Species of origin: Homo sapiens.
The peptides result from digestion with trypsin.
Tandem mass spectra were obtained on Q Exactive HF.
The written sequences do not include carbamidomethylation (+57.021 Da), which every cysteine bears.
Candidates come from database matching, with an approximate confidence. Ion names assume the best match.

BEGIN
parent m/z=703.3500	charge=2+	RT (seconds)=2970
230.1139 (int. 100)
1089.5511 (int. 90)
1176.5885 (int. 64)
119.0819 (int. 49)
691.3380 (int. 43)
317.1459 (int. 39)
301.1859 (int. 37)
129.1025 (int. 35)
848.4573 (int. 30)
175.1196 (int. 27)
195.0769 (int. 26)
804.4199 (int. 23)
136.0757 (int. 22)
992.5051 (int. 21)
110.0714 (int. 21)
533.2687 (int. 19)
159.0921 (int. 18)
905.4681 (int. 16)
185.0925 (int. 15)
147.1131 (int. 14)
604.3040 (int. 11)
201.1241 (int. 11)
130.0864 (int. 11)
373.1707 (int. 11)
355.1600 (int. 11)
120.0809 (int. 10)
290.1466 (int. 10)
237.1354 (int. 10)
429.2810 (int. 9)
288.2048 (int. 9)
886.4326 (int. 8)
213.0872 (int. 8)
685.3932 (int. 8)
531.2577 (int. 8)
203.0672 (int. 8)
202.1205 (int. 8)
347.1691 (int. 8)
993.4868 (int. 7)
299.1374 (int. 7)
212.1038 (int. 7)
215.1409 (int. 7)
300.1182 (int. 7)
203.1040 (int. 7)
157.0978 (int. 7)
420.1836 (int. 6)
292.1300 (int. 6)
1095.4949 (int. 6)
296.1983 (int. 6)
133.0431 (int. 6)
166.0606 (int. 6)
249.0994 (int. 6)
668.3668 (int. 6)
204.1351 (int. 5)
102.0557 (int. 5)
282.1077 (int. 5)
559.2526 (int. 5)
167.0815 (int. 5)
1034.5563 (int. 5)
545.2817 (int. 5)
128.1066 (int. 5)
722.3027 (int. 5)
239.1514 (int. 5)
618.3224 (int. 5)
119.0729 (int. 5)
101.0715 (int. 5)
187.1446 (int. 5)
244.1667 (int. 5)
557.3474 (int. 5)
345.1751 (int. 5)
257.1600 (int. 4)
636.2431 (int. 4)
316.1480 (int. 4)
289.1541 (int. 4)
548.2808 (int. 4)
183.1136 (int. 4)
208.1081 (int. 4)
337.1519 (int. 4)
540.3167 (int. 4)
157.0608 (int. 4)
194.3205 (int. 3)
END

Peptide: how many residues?
It has 14 residues.

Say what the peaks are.
y1: 175.1196
y2: 290.1466
y3: 347.1691
y5: 533.2687
y6: 604.3040
y7: 691.3380
y8: 804.4199
y9: 905.4681
y10: 992.5051
y11: 1089.5511
y11²⁺: 545.2817
y12: 1176.5885
b2: 230.1139
b3: 317.1459
b2-H2O: 212.1038
b2-NH3: 213.0872
b3-H2O: 299.1374
b3-NH3: 300.1182
a2: 202.1205
a3: 289.1541
internal VG-CO: 129.1025
internal VG: 157.0978
internal SP-H2O: 167.0815
internal LS-H2O: 183.1136
internal SP: 185.0925
internal TL-CO: 187.1446
internal LS: 201.1241
internal TL: 215.1409
internal SASV: 345.1751
internal SPST: 373.1707
imm Q: 101.0715

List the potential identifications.
- TQSPSTLSASVGDR: 99%

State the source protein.
Immunoglobulin kappa light chain (P0DOX7), residues 5 to 18 (other genes whose proteins hold it: 1).

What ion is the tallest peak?
The ion at m/z 230.1139 is b2, corresponding to the first 2 residues (TQ), charge 1+.